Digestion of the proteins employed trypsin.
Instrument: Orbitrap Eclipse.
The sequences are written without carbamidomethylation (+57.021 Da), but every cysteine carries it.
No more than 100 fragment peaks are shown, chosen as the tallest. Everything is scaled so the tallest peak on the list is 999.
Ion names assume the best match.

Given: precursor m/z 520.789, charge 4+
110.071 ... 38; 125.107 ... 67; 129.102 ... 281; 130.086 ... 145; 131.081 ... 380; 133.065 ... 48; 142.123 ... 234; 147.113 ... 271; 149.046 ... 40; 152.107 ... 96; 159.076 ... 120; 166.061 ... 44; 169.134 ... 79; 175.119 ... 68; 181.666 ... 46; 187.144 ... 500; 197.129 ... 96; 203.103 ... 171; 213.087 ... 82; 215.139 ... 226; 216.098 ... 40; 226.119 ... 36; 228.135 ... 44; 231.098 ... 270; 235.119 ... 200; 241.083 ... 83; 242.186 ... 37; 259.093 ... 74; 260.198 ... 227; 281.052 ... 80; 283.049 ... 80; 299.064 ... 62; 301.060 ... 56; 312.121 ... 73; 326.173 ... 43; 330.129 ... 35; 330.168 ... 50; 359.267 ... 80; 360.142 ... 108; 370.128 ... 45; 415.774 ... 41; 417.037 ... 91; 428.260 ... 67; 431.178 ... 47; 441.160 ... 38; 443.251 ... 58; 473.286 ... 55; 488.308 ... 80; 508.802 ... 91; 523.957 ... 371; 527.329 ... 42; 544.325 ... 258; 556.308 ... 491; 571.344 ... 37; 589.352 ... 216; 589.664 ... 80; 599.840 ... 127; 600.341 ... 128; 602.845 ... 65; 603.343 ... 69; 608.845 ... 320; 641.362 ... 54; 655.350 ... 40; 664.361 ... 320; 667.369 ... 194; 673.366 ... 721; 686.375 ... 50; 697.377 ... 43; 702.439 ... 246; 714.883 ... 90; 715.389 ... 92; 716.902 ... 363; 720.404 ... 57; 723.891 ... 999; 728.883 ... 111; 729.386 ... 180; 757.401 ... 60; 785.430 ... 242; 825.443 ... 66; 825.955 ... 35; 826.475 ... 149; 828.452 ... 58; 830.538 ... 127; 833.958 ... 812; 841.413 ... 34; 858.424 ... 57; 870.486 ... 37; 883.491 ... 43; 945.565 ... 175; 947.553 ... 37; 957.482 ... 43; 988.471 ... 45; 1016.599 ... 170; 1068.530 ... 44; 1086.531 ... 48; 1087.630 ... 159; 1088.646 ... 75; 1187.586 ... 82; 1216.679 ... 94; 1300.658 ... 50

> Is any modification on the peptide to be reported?
The answer is no.

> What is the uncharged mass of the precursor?
Result 2079.127 Da; calc: (m/z − 1.00728) × 4.

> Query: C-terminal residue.
R (arginine).

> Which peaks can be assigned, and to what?
  110.071 Imm-H
  131.081 a2
  159.076 b2
  175.119 y1
  216.098 b3
  228.135 int AGV
  523.957 y13^3+
  556.308 y14^3+
  602.845 y10^2+
  603.343 y10^2+ 13C
  641.362 y17^3+
  667.369 y11^2+
  716.902 y12^2+
  720.404 y6
  785.430 y13^2+
  825.443 y14-17^2+
  833.958 y14^2+
  883.491 y15^2+

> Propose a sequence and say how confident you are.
{"SAGVVPHVENLTRPTYALR": 0.99}

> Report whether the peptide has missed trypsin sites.
Zero missed sites.

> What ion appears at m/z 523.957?
The peak at m/z 523.957 belongs to y13^3+, i.e. the last 13 residues (HVENLTRPTYALR), charge 3+.